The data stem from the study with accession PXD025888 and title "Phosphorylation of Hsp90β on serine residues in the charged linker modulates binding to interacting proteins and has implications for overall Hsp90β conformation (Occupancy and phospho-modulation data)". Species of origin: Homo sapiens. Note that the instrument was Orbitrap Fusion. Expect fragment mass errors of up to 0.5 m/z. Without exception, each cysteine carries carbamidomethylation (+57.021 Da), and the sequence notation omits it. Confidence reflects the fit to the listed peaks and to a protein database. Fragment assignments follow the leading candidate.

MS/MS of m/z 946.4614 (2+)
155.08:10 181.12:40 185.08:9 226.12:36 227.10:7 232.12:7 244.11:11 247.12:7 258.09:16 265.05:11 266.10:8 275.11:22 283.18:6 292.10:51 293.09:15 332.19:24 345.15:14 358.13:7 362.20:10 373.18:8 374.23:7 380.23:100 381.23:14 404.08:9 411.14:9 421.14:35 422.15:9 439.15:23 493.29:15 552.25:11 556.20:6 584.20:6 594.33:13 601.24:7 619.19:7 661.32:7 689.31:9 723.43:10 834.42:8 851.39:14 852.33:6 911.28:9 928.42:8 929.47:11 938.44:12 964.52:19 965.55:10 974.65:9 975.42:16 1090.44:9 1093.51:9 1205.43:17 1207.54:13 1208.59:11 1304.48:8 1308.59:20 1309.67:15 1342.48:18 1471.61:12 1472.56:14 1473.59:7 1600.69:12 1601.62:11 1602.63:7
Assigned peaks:
155.08 → y1
283.18 → y2
380.23 → y3
493.29 → y4
594.33 → y5
723.43 → y6
851.39 → y7
964.52 → y8
1093.51 → y9
1207.54 → y10
1308.59 → y11
1471.61 → y12
1600.69 → y13
292.10 → b2
421.14 → b3
584.20 → b4
928.42 → b7
265.05 → y2-H2O
362.20 → y3-H2O
834.42 → y7-NH3
275.11 → b2-NH3
404.08 → b3-NH3
911.28 → b7-NH3
556.20 → a4
938.44 → precursor-NH3 2+
381.23 → y3 isotope
422.15 → b3 isotope
852.33 → y7 isotope
965.55 → y8 isotope
1208.59 → y10 isotope
1309.67 → y11 isotope
1601.62 → y13 isotope
First choice: YQEYTNELQETLPQK(+8) (0.99)
Chemical formula: C77[13C]6H126N18[15N]2O30; Error: -0.4 ppm; Cleavages seen: 13 of 14; Source protein: Serine/threonine-protein kinase TBK1 (TBK1, Q9UHD2); Protein positions: 647-661; Taxon: Homo sapiens; Residues the ladder does not order: Y1-Q2